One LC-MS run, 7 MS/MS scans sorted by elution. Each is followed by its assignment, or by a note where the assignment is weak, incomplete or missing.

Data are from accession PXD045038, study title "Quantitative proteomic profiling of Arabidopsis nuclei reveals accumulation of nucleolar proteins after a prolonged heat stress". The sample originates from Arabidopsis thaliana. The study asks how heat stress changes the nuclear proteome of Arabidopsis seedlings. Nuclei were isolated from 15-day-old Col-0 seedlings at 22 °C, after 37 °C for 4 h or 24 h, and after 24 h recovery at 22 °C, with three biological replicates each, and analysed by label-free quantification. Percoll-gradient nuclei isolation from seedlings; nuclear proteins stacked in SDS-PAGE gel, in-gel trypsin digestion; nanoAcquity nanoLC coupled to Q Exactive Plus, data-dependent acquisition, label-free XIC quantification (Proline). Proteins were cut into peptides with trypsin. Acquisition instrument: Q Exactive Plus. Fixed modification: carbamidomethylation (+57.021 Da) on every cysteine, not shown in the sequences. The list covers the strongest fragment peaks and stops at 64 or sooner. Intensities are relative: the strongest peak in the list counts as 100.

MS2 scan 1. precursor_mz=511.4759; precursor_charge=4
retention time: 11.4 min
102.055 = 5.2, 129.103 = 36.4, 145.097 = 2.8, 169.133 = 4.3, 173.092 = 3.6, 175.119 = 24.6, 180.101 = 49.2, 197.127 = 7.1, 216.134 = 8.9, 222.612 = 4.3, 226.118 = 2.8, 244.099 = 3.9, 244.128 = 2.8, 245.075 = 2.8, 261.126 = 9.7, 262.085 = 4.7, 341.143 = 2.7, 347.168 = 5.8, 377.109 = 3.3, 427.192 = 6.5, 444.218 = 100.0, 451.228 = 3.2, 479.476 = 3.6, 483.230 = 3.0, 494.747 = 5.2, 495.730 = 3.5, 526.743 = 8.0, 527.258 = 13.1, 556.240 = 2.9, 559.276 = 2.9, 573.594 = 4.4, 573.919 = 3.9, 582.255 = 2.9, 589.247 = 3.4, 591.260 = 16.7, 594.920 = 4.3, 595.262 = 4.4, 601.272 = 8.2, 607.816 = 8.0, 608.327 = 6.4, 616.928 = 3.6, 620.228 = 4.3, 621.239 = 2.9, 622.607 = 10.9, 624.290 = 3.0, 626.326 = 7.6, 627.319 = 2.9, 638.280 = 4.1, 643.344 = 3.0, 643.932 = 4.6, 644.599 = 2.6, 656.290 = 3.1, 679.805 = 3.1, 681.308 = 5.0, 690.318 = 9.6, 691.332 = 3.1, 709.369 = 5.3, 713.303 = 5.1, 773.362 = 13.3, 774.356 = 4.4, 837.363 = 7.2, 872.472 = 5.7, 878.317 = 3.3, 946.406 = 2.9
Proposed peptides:
1. IM(+15.99)NDKDEESKMVM(+31.99)PGDR, 0.50
2. IM(+15.99)NDKDEESKM(+31.99)VMPGDR, 0.40
Precursor neutral mass: 2041.874 Da
What each peak is under the best match: {"y4": 444.218, "y1": 175.119, "y10++": 591.260, "b2": 261.126, "int SK": 216.134, "b5-NH3": 601.272, "y9++": 526.743, "y7": 837.363, "b2-CH4SO": 197.127, "y4-NH3": 427.192, "y3": 347.168, "imm E": 102.055, "y12++": 713.303, "int M(+15.99)N": 262.085, "y16+++": 643.932, "b10-NH3++": 595.262, "y4++": 222.612, "y15+++": 594.920, "y5-H2O": 589.247, "int M(+15.99)ND": 377.109, "y8++": 483.230, "y10-H2O++": 582.255, "int DK": 244.128, "int DE": 245.075}

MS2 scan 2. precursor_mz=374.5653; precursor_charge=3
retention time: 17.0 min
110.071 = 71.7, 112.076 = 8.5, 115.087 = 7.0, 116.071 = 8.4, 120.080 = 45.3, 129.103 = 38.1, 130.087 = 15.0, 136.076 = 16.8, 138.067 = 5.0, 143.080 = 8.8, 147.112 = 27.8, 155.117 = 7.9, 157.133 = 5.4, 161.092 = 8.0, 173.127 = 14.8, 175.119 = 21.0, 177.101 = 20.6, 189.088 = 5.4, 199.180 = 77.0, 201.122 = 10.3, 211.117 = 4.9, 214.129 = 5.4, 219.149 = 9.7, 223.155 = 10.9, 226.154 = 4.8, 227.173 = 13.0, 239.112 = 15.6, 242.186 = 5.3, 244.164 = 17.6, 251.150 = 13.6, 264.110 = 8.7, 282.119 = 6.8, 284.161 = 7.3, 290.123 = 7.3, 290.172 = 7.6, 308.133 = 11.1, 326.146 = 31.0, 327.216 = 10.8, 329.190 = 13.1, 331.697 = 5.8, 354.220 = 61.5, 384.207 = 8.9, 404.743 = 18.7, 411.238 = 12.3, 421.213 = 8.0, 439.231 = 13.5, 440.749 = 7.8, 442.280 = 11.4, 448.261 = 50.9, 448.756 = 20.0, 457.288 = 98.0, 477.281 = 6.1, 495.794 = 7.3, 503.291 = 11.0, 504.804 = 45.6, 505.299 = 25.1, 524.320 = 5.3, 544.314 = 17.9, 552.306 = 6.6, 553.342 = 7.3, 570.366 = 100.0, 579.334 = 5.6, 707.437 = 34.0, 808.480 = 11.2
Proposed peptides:
1. ILSTHLGRPK, 0.99
Chemical formula: C50H88N16O13 | Precursor error: +2.1 ppm | Precursor neutral mass: 1120.674 Da
What each peak is: {"y5": 570.366, "y4": 457.288, "a2": 199.180, "imm H": 110.071, "y6++": 354.220, "y8++": 448.261, "y9++": 504.804, "y1-H2O": 129.103, "y6": 707.437, "int STH": 326.146, "y1": 147.112, "y7++": 404.743, "y2": 244.164, "int TH": 239.112, "y1-NH3": 130.087, "int LS-CO": 173.127, "int HL": 251.150, "int LSTH": 439.231, "b2": 227.173, "y7": 808.480, "int STH-H2O": 308.133, "int HL-CO": 223.155, "int LGR": 327.216, "int LS": 201.122, "int ST-CO": 161.092, "y5-NH3": 553.342, "y9-H2O++": 495.794, "b5": 552.306, "int GR": 214.129, "int ST": 189.088, "a5": 524.320, "int TH-CO": 211.117, "y2-H2O": 226.154}

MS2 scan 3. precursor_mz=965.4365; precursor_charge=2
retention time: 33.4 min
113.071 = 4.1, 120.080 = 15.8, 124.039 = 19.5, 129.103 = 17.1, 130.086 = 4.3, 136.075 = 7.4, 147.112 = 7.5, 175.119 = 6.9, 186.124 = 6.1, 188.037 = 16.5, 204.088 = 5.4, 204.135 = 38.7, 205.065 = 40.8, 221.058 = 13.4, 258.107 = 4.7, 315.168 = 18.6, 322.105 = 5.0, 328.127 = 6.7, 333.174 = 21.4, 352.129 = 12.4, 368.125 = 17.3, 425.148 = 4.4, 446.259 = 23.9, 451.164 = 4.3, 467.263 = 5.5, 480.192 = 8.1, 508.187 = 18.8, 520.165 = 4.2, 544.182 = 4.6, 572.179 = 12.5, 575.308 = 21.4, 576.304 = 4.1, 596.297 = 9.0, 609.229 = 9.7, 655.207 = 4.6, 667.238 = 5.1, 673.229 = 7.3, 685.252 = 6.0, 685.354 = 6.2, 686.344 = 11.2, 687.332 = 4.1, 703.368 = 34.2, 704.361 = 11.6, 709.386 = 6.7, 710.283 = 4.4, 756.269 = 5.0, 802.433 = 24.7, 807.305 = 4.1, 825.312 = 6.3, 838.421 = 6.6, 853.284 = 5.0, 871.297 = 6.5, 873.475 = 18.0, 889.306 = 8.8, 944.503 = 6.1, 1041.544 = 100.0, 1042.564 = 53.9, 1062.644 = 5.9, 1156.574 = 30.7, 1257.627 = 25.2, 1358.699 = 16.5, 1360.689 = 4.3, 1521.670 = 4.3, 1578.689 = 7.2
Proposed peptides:
1. GM(+15.99)FGM(+31.99)TTDPAAVQELEGK, 0.90
Chemical formula: C80H128N20O31S2 | Precursor error: +4.6 ppm | Precursor neutral mass: 1928.858 Da
What each peak is: {"y10": 1041.544, "b2": 205.065, "y2": 204.135, "y6": 703.368, "y11": 1156.574, "y12": 1257.627, "y7": 802.433, "y4": 446.259, "y5": 575.308, "y3": 333.174, "b5-CH4SO": 508.187, "y3-H2O": 315.168, "y8": 873.475, "int FGM(+31.99)": 368.125, "y1-H2O": 129.103, "y13": 1358.699, "imm F": 120.080, "int GM(+31.99)": 221.058, "b5": 572.179, "b3": 352.129, "y6-NH3": 686.344, "b6-CH4SO": 609.229, "b8": 889.306, "y1": 147.112, "b6": 673.229, "b8-H2O": 871.297, "b8-CH4SO": 825.312, "y6-H2O": 685.354, "y2-H2O": 186.124, "y9": 944.503, "int PAAVQ": 467.263, "b7-H2O": 756.269, "int GM(+31.99)T": 322.105, "int QE": 258.107, "b7-CH4SO": 710.283, "y1-NH3": 130.086}

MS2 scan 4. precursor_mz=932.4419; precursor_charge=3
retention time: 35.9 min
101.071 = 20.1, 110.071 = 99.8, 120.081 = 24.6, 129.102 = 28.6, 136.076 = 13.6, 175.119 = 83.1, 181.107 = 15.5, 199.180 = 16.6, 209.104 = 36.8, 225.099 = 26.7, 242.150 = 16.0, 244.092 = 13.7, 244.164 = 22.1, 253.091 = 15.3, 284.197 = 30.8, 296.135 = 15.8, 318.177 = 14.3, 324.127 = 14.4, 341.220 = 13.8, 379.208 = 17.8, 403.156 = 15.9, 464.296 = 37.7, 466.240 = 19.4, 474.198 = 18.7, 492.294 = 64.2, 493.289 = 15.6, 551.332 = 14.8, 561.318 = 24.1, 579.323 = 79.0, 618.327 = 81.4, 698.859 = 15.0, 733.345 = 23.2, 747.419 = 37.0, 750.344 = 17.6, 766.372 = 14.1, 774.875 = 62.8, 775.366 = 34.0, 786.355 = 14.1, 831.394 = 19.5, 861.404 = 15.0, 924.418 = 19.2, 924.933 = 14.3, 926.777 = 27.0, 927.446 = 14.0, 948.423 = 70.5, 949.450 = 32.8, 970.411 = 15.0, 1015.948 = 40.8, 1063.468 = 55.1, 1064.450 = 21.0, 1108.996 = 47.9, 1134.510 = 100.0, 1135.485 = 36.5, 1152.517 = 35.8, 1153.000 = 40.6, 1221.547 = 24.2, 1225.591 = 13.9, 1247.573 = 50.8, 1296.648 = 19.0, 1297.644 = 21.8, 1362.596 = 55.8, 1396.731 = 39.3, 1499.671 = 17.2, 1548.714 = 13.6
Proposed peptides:
1. IGIAHSPAW(+15.99)FEAHDLADSQDGASIDR, 0.70
Precursor neutral mass: 2794.304 Da
What each peak is: {"y11": 1134.510, "imm H": 110.071, "y1": 175.119, "y6": 618.327, "b6": 579.323, "y9": 948.423, "b5": 492.294, "b14++": 774.875, "y13": 1362.596, "y10": 1063.468, "y12": 1247.573, "y20++": 1108.996, "y18-H2O++": 1015.948, "a5": 464.296, "b8": 747.419, "int AH": 209.104, "y21++": 1152.517, "b3": 284.197, "precursor-NH3+++": 926.777, "int HS": 225.099, "imm F": 120.081, "b6-H2O": 561.318, "y7": 733.345, "b12 isotope": 1297.644, "imm Q": 101.071, "b15++": 831.394, "b9-H2O++": 466.240, "b12": 1296.648, "int GIAH": 379.208, "y14++": 750.344, "y14": 1499.671, "int GIA": 242.150, "int AHS": 296.135, "int AH-CO": 181.107, "int HD": 253.091, "y8": 861.404, "a6": 551.332, "int AHD": 324.127, "b11": 1225.591, "int QD": 244.092, "b14": 1548.714}

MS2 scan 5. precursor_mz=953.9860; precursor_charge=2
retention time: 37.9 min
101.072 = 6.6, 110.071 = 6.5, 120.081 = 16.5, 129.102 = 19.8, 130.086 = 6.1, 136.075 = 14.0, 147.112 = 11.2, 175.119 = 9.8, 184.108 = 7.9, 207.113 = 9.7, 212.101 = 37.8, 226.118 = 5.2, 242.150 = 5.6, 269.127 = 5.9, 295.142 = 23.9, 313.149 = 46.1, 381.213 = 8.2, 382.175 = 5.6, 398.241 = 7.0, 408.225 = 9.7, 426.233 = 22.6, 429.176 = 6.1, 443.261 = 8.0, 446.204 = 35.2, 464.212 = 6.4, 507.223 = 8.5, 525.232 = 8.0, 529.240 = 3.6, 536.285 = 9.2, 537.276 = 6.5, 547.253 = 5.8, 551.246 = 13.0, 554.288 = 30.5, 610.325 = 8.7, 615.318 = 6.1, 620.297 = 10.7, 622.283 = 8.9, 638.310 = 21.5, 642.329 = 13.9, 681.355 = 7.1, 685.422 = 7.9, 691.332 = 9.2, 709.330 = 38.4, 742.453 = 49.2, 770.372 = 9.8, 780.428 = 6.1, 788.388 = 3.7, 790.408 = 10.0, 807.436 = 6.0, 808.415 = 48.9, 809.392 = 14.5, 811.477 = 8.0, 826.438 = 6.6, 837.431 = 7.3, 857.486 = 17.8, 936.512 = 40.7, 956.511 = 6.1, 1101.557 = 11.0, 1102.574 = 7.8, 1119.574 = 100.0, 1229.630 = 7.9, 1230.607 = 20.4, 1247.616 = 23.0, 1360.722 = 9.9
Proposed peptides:
1. FSPNTLQPTIVSASW(+15.99)DK, 0.75
Precursor neutral mass: 1905.957 Da
What each peak is: {"y10": 1119.574, "int PNT": 313.149, "b4": 446.204, "int PNT-H2O": 295.142, "y11": 1247.616, "int PNTL": 426.233, "y11-NH3": 1230.607, "y1-H2O": 129.102, "imm F": 120.081, "b6-H2O": 642.329, "y4": 551.246, "y1": 147.112, "y10-H2O": 1101.557, "y12": 1360.722, "b7-H2O": 770.372, "a2": 207.113, "y5": 622.283, "y11-H2O": 1229.630, "imm Q": 101.072, "y3": 464.212, "b4-NH3": 429.176, "y1-NH3": 130.086, "y11-H2O++": 615.318, "b5": 547.253, "b7": 788.388, "b5-H2O": 529.240}

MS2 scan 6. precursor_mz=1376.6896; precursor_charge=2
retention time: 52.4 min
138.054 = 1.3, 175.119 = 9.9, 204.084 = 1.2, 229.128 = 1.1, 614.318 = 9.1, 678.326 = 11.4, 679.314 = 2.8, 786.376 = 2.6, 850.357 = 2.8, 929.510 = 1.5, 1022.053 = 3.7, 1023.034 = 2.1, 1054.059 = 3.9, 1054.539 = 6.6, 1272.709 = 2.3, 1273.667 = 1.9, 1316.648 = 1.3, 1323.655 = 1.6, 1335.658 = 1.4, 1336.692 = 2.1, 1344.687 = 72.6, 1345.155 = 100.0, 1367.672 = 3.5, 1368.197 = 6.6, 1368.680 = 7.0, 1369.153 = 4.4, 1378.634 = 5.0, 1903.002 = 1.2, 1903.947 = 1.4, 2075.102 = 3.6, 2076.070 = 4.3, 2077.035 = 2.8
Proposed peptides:
1. VGYNPDK(+42.05)IPFVPISGFEGDNM(+15.99)IER, 0.35
Precursor neutral mass: 2751.365 Da
What each peak is: {"precursor-CH4SO++": 1344.687, "y5": 678.326, "y1": 175.119, "precursor-NH3++": 1368.197, "y18++": 1054.059, "y18-CH4SO++": 1022.053, "precursor-H2O++": 1367.672, "y7": 850.357, "y7-CH4SO": 786.376, "b11": 1272.709, "b8": 929.510, "b17": 1903.002}

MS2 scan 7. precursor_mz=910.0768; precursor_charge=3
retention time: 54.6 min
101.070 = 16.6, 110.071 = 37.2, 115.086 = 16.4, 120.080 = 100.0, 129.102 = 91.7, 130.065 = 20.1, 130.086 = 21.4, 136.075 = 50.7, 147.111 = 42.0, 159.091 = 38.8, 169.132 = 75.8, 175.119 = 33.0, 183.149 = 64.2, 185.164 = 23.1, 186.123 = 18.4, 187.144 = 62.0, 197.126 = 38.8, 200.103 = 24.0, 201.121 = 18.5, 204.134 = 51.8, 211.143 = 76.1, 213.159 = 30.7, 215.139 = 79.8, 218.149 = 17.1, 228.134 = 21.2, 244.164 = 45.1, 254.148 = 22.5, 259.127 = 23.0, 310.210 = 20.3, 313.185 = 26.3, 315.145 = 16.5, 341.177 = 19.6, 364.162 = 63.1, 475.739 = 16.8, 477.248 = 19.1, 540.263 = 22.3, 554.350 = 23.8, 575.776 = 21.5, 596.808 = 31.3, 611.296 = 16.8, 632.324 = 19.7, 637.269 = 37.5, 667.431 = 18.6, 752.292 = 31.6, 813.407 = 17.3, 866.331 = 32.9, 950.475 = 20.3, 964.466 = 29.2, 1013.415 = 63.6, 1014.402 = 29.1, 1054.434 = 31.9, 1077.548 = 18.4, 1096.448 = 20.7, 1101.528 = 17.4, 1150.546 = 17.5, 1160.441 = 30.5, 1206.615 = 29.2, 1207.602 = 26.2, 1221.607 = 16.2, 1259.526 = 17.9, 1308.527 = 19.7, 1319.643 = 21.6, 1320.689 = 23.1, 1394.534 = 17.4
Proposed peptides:
1. IPVGSPFDHLEAASFM(+15.99)FNDCLCGK, 0.99
Chemical formula: C120H178N30O37S3 | Precursor error: -1.7 ppm | Precursor neutral mass: 2727.209 Da
What each peak is: {"imm F": 120.080, "y1-H2O": 129.102, "b2": 211.143, "a2": 183.149, "y8": 1013.415, "y3": 364.162, "y2": 204.134, "y1": 147.111, "y5": 637.269, "imm H": 110.071, "y7": 866.331, "y6": 752.292, "b11++": 596.808, "y9": 1160.441, "int PVG": 254.148, "y1-NH3": 130.086, "y9-CH4SO": 1096.448, "b3": 310.210, "b9": 950.475, "b12++": 632.324, "int PVGS": 341.177, "y4": 477.248, "y2-H2O": 186.123, "y22++": 1259.526, "y11": 1394.534, "b8": 813.407, "b9++": 475.739}